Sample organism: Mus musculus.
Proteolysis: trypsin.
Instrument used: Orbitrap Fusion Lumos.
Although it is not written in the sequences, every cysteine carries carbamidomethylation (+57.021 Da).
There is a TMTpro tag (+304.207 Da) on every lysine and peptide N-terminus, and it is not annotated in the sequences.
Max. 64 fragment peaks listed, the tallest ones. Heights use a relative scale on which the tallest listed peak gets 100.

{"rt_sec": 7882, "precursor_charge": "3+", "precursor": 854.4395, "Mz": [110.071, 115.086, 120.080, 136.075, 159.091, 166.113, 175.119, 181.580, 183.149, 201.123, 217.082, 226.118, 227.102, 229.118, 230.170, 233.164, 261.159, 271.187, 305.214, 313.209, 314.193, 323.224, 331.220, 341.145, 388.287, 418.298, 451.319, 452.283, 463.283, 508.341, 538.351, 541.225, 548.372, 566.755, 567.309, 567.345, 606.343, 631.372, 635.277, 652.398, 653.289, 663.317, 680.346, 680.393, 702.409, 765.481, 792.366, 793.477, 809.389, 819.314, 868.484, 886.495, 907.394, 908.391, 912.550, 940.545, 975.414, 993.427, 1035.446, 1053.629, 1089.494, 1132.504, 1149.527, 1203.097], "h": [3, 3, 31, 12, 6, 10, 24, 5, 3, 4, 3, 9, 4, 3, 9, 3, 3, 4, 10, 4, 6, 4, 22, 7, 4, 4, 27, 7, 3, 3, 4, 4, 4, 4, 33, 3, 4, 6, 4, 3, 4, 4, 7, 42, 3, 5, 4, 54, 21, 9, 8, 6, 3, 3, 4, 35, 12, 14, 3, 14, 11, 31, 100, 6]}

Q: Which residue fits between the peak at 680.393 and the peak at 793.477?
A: gap=113.084; residue=leucine or isoleucine (L/I); residue mass=113.084

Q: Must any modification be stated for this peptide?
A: None.

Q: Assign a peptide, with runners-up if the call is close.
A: FDLIFLMLDPQDEAYDRR (almost certain, 99%)

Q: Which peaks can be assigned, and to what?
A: [(120.080, "imm. F"), (136.075, "imm. Y"), (166.113, "y(2)(2+)"), (175.119, "y(1)"), (201.123, "internal-DL-CO"), (226.118, "internal-PQ"), (229.118, "internal-DL"), (233.164, "internal-IF-CO"), (261.159, "internal-IF"), (305.214, "tag ion"), (313.209, "y(2)-H2O"), (314.193, "y(2)-NH3"), (331.220, "y(2)"), (341.145, "internal-DPQ"), (452.283, "b(1)"), (541.225, "internal-PQDEA"), (566.755, "y(9)-NH3(2+)"), (567.309, "b(2)"), (652.398, "a(3)"), (663.317, "y(5)-NH3"), (680.346, "y(5)"), (680.393, "b(3)"), (765.481, "a(4)"), (792.366, "y(6)-NH3"), (793.477, "b(4)"), (809.389, "y(6)"), (907.394, "y(7)-NH3"), (908.391, "y(7)-NH3 M+1"), (912.550, "a(5)"), (940.545, "b(5)"), (1035.446, "y(8)-NH3"), (1053.629, "b(6)"), (1132.504, "y(9)-NH3"), (1149.527, "y(9)")]

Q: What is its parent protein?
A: DNA replication licensing factor MCM4 (Mcm4, P49717), residues 643 to 660.

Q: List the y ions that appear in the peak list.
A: y1, y2, y5, y6 and y9.